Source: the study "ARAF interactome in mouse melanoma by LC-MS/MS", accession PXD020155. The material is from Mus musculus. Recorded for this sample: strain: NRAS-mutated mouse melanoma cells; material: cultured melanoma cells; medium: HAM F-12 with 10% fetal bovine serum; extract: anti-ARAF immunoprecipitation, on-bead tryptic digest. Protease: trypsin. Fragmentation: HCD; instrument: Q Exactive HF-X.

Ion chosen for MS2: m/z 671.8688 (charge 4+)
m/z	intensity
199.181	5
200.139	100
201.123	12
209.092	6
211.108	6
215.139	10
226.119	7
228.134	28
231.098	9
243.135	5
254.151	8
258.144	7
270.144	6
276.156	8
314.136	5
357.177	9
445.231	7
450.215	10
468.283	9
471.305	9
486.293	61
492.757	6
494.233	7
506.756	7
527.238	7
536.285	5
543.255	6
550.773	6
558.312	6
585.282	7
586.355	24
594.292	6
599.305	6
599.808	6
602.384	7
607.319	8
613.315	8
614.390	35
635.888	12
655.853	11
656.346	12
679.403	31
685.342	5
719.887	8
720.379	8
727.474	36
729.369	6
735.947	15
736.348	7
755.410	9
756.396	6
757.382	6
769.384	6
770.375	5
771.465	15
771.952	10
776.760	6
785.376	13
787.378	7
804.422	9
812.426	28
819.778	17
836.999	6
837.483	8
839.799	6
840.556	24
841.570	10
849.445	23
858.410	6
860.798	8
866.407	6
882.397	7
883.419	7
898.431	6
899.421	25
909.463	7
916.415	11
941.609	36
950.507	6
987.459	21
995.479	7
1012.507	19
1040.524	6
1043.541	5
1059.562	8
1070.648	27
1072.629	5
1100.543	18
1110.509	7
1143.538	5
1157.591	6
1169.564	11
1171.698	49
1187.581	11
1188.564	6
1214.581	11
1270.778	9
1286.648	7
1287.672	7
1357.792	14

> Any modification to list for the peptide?
No reportable modification.

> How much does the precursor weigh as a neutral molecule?
The m/z less the proton mass (1.00728), all multiplied by 4, is 2683.446 Da.

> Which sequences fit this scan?
NLEEQREIMALSVTETLIKPLEK 99%

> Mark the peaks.
* 200.14 = a2
* 201.12 = int. LS
* 211.11 = b2-NH3
* 215.14 = int. TL
* 228.13 = b2
* 231.10 = int. TE
* 243.14 = int. LE
* 258.14 = y2-H2O
* 276.16 = y2
* 357.18 = b3
* 445.23 = int. TETL
* 450.22 = b7++
* 468.28 = y4-H2O
* 471.31 = y8++
* 486.29 = y4
* 506.76 = b8++
* 543.26 = int. EEQR
* 586.36 = y10++
* 614.39 = y5
* 635.89 = y11++
* 679.40 = y12++
* 727.47 = y6
* 735.95 = y13++
* 757.38 = b13++
* 770.38 = b6
* 771.47 = y14++
* 776.76 = y20+++
* 819.78 = y21+++
* 840.56 = y7
* 882.40 = b7-NH3
* 899.42 = b7
* 941.61 = y8
* 995.48 = b8-NH3
* 1012.51 = b8
* 1070.65 = y9
* 1143.54 = b9
* 1171.70 = y10
* 1214.58 = b10
* 1270.78 = y11
* 1357.79 = y12

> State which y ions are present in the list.
y2, y4, y5, y6, y7, y8, y9, y10, y11, y12, y13, y14, y20 and y21.